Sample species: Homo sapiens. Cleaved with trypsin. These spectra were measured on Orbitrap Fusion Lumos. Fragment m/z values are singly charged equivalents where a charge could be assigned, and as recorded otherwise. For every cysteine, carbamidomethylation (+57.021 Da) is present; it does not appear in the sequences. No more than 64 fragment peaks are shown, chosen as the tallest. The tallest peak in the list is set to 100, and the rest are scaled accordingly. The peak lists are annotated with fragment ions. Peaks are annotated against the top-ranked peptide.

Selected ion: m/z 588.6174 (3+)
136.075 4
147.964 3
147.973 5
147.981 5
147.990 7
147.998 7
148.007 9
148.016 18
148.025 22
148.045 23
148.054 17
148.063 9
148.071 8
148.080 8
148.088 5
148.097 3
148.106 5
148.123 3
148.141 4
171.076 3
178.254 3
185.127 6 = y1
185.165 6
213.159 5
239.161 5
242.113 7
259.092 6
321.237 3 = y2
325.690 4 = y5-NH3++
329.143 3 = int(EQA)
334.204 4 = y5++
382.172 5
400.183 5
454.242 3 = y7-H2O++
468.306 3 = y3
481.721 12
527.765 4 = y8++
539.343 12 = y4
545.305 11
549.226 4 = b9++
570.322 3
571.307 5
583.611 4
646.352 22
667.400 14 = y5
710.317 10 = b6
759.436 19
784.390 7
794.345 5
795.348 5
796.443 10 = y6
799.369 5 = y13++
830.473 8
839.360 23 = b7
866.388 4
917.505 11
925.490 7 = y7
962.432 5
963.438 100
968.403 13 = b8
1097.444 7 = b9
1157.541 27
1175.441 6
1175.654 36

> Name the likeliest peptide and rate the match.
R[Label:13C(6)15N(4)]PAEDMEEEQAFK[Label:13C(6)15N(2)]R[Label:13C(6)15N(4)] (prob. 0.99)

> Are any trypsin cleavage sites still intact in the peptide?
None present.

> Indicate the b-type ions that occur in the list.
b6, b7, b8 and b9.

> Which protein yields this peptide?
Heterogeneous nuclear ribonucleoprotein K (HNRNPK, P61978), residues 22 to 35.